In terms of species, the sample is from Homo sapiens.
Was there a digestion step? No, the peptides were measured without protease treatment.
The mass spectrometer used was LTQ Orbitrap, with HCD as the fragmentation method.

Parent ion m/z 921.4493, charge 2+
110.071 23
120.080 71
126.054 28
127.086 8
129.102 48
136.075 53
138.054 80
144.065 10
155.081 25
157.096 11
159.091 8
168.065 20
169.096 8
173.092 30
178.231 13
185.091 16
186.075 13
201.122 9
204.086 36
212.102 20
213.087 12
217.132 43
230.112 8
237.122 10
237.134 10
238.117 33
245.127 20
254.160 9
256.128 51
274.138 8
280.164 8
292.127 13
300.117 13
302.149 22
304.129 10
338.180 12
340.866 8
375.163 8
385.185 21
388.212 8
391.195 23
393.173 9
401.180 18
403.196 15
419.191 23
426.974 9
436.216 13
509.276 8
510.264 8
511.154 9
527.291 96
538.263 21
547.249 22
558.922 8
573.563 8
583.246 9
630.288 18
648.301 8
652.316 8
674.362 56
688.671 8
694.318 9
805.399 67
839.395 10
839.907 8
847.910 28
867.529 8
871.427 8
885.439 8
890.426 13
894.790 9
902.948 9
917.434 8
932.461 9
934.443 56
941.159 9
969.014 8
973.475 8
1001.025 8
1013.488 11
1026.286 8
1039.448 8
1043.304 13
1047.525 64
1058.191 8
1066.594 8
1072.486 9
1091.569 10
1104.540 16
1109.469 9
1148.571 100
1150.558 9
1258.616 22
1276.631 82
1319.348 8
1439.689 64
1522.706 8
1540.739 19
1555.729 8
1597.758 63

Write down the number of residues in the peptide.
16 amino acid residues.

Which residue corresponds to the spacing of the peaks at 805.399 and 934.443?
The interval measures 129.044 and matches glutamate (E), residue mass 129.043.

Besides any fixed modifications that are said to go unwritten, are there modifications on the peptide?
No, nothing to report.

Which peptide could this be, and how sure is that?
FPGTYQTLEMFPRTPG [0.99]

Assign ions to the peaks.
[(120.08, "imm(F)"), (136.08, "imm(Y)"), (155.08, "y(2)-18"), (173.09, "y(2)"), (212.10, "QT-18 internal"), (217.13, "a(2)"), (230.11, "QT internal"), (245.13, "b(2)"), (254.16, "PR internal"), (256.13, "y(3)-18"), (274.14, "y(3)"), (292.13, "YQ internal"), (302.15, "b(3)"), (375.16, "TYQ-18 internal"), (385.19, "b(4)-18"), (393.17, "TYQ internal"), (403.20, "b(4)"), (419.19, "PGTY internal"), (509.28, "y(5)-18"), (510.26, "y(5)-17"), (527.29, "y(5)"), (547.25, "PGTYQ internal"), (674.36, "y(6)"), (694.32, "b(6)"), (805.40, "y(7)"), (839.40, "y(15)-17(2+)"), (847.91, "y(15)(2+)"), (934.44, "y(8)"), (1047.53, "y(9)"), (1148.57, "y(10)"), (1258.62, "y(11)-18"), (1276.63, "y(11)"), (1439.69, "y(12)"), (1540.74, "y(13)"), (1597.76, "y(14)")]

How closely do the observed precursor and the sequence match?
By calculation the m/z is 921.4482, which means an error of +1.2 ppm.

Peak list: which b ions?
b2, b3, b4 and b6.